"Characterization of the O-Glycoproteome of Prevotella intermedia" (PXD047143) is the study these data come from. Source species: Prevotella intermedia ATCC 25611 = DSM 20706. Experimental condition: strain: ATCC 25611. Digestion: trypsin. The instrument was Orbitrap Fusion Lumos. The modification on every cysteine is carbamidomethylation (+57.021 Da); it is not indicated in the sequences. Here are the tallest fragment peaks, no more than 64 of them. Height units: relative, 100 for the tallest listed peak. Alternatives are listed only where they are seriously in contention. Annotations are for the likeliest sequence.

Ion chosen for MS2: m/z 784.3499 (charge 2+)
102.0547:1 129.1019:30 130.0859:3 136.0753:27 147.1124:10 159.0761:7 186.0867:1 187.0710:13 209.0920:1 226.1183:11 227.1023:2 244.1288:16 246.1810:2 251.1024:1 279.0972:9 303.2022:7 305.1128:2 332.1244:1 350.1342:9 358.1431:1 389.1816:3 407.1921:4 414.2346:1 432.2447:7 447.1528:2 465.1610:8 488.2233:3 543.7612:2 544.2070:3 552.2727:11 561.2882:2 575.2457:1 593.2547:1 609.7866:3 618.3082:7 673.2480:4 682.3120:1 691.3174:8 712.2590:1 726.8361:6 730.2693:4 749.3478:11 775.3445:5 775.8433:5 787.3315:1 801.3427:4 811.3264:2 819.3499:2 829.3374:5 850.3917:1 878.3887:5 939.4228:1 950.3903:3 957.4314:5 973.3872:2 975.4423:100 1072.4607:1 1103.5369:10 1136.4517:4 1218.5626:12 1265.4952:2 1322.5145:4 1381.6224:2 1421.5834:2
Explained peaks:
m/z 147.1124: y1
m/z 246.1810: y2
m/z 303.2022: y3
m/z 432.2447: y4
m/z 561.2882: y5
m/z 618.3082: y6
m/z 749.3478: y7
m/z 878.3887: y8
m/z 975.4423: y9
m/z 488.2233: y9(2+)
m/z 1103.5369: y10
m/z 552.2727: y10(2+)
m/z 1218.5626: y11
m/z 609.7866: y11(2+)
m/z 1381.6224: y12
m/z 691.3174: y12(2+)
m/z 726.8361: y13(2+)
m/z 187.0710: b2
m/z 350.1342: b3
m/z 465.1610: b4
m/z 593.2547: b5
m/z 819.3499: b7
m/z 950.3903: b8
m/z 1136.4517: b10
m/z 1265.4952: b11
m/z 1322.5145: b12
m/z 1421.5834: b13
m/z 129.1019: y1-18
m/z 130.0859: y1-17
m/z 414.2346: y4-18
m/z 957.4314: y9-18
m/z 543.7612: y10-17(2+)
m/z 682.3120: y12-18(2+)
m/z 332.1244: b3-18
m/z 447.1528: b4-18
m/z 575.2457: b5-18
m/z 801.3427: b7-18
m/z 159.0761: a2
m/z 775.3445: p-18(2+)
m/z 775.8433: p-17(2+)
m/z 209.0920: internal PE-18
m/z 227.1023: internal PE
m/z 244.1288: internal DK
m/z 251.1024: internal YD-28
m/z 279.0972: internal YD
m/z 358.1431: internal PEM
m/z 407.1921: internal YDK
m/z 544.2070: internal PEMGE
m/z 673.2480: internal PEMGEE
m/z 102.0547: immonium E
m/z 136.0753: immonium Y
Top candidate: N[Deamidated]AYDKPEMGEEGVK
Estimated probability: 99%
Modified residues: deamidation on N1
Chemical formula: C66H102N16O26S
Precursor error: -1.2 ppm
Bonds covered: 13 of 13
Order not fixed by the main ion series: none